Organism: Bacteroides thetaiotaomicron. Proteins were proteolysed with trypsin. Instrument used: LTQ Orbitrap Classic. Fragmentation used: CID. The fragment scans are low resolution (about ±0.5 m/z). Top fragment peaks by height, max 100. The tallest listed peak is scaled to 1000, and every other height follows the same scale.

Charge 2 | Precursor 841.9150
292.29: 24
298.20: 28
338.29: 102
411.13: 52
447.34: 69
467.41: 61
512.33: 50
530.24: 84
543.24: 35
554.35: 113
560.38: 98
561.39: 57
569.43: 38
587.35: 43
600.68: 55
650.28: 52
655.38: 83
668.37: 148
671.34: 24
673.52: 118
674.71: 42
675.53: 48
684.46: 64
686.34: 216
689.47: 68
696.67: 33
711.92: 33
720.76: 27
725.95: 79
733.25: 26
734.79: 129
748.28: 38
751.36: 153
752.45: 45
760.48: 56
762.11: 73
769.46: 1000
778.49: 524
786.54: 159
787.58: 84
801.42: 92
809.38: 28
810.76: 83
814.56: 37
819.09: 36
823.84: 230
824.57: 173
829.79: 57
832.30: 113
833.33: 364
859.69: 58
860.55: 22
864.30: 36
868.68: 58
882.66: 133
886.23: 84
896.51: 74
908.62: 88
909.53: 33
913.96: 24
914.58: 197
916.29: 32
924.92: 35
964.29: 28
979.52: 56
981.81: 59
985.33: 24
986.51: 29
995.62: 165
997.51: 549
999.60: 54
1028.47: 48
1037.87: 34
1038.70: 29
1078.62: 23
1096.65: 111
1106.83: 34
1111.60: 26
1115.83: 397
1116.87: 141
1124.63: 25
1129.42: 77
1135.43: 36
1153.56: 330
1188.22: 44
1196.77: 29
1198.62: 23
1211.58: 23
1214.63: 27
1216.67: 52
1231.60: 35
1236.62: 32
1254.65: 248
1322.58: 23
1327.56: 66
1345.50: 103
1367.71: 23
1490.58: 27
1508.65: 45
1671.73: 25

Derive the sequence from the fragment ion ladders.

The neutral mass calculated from the precursor m/z 841.9150 and charge 2+ is 1681.815 Da.

y ladder, starting at 19.018 for water plus a proton, read from the C-terminus:
y2 338.29: +319.27 = a gap (could be R + Y, in either order)
y3 467.41: +129.12 = E
y4 554.35: +86.94 = S
y5 655.38: +101.03 = T
y6 769.46: +114.08 = N
y7 882.66: +113.20 = L/I
y8 997.51: +114.85 = D
y9 1096.65: +99.14 = V
y10 1153.56: +56.91 = G
y11 1254.65: +101.09 = T
y12 1367.71: +113.06 = L/I
Between the last y ion and the whole peptide (MH+): 315.11 = a gap (could be E + W, in either order)

b series, read from the N-terminus, starting from a proton (1.007):
b? 530.24: +529.23 = a gap (residues unknown)
b? 587.35: +57.11 = G
b? 686.34: +98.99 = V
b? 801.42: +115.08 = D
b? 914.58: +113.16 = L/I
b? 1216.67: +302.09 = a gap (residues unknown)
From the last b ion to the whole peptide (MH+ - H2O): 448.14 = a gap (residues unknown)

That gives [315.11]LTGVDLNTSE[319.27]; these steps do not settle the rest. I and L are not distinguished.

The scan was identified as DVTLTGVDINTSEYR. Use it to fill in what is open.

DVT weighs 315.143, for the gap of 315.11.
YR weighs 319.164, for the gap of 319.27.
Whole peptide: calculated 1681.816 Da, measured 1681.815.

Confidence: 99%
Peak assignments: 298.20 [b3-18]; 338.29 [y2]; 467.41 [y3]; 512.33 [b5-18]; 530.24 [b5]; 554.35 [y4]; 569.43 [b6-18]; 587.35 [b6]; 655.38 [y5]; 668.37 [b7-18]; 684.46 [y12^2]; 686.34 [b7]; 751.36 [y6-18]; 769.46 [y6]; 801.42 [b8]; 833.33 [prec-18^2]; 882.66 [y7]; 896.51 [b9-18]; 914.58 [b9]; 979.52 [y8-18]; 997.51 [y8]; 1078.62 [y9-18]; 1096.65 [y9]; 1111.60 [b11-18]; 1153.56 [y10]; 1198.62 [b12-18]; 1216.67 [b12]; 1236.62 [y11-18]; 1254.65 [y11]; 1367.71 [y12]